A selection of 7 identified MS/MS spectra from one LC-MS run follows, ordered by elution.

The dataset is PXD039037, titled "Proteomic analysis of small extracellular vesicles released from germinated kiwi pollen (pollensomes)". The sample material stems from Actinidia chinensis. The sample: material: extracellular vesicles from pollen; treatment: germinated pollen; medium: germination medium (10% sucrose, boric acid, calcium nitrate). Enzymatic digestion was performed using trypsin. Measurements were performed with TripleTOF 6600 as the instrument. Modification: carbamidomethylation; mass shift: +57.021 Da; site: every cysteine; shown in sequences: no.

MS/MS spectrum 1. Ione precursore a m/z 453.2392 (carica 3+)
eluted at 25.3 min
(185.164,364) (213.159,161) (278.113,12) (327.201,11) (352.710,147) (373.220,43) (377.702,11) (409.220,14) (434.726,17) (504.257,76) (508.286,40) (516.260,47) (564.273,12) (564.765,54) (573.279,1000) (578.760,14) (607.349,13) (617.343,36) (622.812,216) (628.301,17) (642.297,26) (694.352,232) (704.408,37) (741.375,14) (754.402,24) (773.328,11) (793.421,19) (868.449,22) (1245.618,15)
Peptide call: LVNYNHIMPTR
Estimated probability: 99%
Mass error: -1.1 ppm; Bonds covered: 8 of 10; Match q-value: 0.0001
Assignments: 573.279 [y9²⁺], 185.164 [a2], 622.812 [y10²⁺], 213.159 [b2], 504.257 [y4], 564.765 [y9-NH3²⁺], 516.260 [y8²⁺], 373.220 [y3], 617.343 [y5], 754.402 [y6], 868.449 [y7], 434.726 [y7²⁺], 741.375 [b6], 278.113 [internal NY], 564.273 [y9-H2O²⁺], 327.201 [b3], 377.702 [y6²⁺]

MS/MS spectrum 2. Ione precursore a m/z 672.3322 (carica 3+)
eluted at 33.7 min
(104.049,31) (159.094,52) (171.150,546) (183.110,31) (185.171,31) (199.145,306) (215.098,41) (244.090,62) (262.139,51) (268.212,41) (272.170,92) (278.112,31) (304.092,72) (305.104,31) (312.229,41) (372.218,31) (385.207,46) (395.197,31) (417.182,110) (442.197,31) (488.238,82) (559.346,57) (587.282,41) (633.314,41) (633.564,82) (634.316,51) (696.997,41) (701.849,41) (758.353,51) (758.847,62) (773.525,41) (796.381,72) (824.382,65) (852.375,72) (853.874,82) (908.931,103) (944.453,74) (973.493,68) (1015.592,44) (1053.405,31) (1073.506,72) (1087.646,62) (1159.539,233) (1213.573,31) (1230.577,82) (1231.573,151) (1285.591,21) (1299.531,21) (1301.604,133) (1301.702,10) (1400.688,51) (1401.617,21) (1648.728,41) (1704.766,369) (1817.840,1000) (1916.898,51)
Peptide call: VVIGMDVAASEFYNEKDK
Estimated probability: 99%
Mass error: +1.5 ppm; Bonds covered: 10 of 17; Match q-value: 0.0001
Assignments: 171.150 [a2], 199.145 [b2], 1159.539 [y9], 1301.604 [y11], 417.182 [internal IGMD], 908.931 [y16²⁺], 1230.577 [y10], 796.381 [y6], 852.375 [y15²⁺], 262.139 [y2], 758.353 [y13²⁺], 1400.688 [y12], 312.229 [b3], 633.314 [y5], 372.218 [y3-H2O]

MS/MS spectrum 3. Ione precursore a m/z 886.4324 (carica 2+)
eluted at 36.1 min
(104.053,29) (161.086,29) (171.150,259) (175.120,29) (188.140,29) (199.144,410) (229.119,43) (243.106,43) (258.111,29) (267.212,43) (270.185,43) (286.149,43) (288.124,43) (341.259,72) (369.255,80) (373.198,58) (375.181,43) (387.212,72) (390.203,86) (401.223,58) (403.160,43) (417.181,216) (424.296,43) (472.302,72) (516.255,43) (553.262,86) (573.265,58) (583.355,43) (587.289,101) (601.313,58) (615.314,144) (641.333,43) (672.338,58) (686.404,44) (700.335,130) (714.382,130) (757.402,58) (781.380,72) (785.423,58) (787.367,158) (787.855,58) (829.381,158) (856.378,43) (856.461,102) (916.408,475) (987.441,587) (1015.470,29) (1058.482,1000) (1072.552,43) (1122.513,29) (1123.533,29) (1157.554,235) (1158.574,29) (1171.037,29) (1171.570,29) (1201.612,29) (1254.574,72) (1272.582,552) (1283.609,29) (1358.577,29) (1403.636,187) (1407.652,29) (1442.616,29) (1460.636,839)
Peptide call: VVIGMDVAASEFYNEK
Estimated probability: 99%
Mass error: +0.2 ppm; Bonds covered: 12 of 15; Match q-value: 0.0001
Assignments: 1058.482 [y9], 1460.636 [y13], 987.441 [y8], 1272.582 [y11], 916.408 [y7], 199.144 [b2], 171.150 [a2], 1157.554 [y10], 417.181 [internal IGMD], 1403.636 [y12], 787.367 [y14²⁺], 829.381 [y6], 615.314 [b6], 700.335 [y5], 714.382 [b7], 856.461 [b9], 390.203 [y3], 553.262 [y4], 369.255 [b4], 1254.574 [y11-H2O], 785.423 [b8], 401.223 [internal VIGM], 270.185 [internal VIG], 1072.552 [b11], 104.053 [imm. M], 1201.612 [b12-H2O], 1442.616 [y13-H2O]

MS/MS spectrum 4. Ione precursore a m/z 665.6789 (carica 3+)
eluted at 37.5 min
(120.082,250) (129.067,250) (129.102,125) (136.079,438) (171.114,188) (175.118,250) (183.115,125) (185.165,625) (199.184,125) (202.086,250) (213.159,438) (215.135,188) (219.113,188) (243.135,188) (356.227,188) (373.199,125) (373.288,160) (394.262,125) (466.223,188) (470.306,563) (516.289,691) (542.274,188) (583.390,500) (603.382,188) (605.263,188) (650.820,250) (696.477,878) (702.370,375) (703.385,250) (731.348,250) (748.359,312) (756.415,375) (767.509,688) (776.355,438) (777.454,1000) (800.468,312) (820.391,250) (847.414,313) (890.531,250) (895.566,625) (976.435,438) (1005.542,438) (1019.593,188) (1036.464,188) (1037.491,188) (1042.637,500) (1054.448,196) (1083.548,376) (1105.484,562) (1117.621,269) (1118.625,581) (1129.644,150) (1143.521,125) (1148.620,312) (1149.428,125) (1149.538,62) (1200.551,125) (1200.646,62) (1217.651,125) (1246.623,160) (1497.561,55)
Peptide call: GEDKQFAAEEISSMVLIK
Estimated probability: 90%
Mass error: +5.9 ppm; Bonds covered: 7 of 17; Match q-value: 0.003
Assignments: 777.454 [y7], 1105.484 [b10], 776.355 [b7], 976.435 [b9], 748.359 [a7], 1148.620 [y10], 120.082 [imm. F], 890.531 [y8], 603.382 [y5], 1019.593 [y9], 373.288 [y3], 129.102 [y1-H2O], 1200.551 [b11-H2O]

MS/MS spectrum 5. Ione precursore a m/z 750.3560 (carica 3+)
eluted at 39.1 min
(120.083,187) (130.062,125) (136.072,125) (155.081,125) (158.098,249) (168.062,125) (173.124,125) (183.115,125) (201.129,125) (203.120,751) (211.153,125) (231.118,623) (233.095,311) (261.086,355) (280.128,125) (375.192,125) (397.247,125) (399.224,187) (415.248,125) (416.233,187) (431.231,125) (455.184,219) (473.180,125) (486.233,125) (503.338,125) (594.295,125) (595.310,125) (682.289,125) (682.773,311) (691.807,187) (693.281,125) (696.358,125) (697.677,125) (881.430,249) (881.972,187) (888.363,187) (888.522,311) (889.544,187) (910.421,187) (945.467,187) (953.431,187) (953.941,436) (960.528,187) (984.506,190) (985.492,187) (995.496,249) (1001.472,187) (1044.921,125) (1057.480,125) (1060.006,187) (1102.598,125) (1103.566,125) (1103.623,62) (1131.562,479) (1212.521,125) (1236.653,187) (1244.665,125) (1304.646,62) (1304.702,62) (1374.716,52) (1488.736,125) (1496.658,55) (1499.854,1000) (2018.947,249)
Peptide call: MVISGEGSDEIFGGYLYFHK
Estimated probability: 90%
Mass error: -2.2 ppm; Bonds covered: 8 of 19; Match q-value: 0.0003
Assignments: 203.120 [a2], 231.118 [b2], 1131.562 [y9], 2018.947 [y18], 984.506 [y8], 120.083 [imm. F], 953.431 [y17²⁺], 1001.472 [y18-NH3²⁺], 431.231 [b4], 594.295 [y4], 1244.665 [y10], 1488.736 [y12]

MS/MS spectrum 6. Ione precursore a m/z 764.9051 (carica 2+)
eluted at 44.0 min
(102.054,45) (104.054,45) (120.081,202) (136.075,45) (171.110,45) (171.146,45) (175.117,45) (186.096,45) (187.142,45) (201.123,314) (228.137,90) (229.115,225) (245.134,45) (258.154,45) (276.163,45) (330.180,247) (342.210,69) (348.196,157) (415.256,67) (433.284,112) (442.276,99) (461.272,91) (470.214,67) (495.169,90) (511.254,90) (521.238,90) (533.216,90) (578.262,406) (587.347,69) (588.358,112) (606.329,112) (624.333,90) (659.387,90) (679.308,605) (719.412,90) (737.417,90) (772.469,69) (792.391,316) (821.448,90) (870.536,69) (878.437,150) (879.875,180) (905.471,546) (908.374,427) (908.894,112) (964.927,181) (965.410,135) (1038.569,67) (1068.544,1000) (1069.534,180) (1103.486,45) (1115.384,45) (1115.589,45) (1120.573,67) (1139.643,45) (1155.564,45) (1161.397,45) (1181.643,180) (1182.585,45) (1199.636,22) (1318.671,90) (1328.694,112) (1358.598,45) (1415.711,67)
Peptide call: LSFLYLITGNMEK
Estimated probability: 99%
Mass error: -3.3 ppm; Bonds covered: 9 of 12; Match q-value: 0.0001
Assignments: 1068.544 [y9], 679.308 [y6], 905.471 [y8], 578.262 [y5], 792.391 [y7], 201.123 [b2], 330.180 [b3-H2O], 120.081 [imm. F], 1181.643 [y10], 348.196 [b3], 433.284 [a4], 606.329 [b5-H2O], 1328.694 [y11], 461.272 [b4], 511.254 [internal SFLY], 521.238 [y4], 624.333 [b5], 719.412 [b6-H2O], 737.417 [b6], 1415.711 [y12], 102.054 [imm. E], 104.054 [imm. M], 136.075 [imm. Y]

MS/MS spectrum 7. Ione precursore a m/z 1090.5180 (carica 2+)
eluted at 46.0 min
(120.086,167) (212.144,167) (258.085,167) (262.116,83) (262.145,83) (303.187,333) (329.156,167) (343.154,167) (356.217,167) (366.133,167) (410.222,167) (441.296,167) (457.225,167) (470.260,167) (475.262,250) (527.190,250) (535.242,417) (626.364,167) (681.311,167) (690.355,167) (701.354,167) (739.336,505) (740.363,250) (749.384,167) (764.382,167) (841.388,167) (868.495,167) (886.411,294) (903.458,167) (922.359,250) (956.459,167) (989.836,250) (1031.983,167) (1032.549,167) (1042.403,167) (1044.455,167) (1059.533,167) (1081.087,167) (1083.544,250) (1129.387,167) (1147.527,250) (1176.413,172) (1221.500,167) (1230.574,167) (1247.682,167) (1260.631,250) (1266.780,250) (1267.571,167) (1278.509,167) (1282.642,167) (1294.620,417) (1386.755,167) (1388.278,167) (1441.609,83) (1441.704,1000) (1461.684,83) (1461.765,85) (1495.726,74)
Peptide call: (-17.03)-QSAPCVLFFDELDSIATQR
Estimated probability: 90%
Mass error: -1.9 ppm; Bonds covered: 5 of 18; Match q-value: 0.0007
Assignments: 1441.704 [y12], 739.336 [b7], 1294.620 [y11], 886.411 [b8], 475.262 [y4], 527.190 [b5], 764.382 [internal PCVLFF], 1032.549 [y9]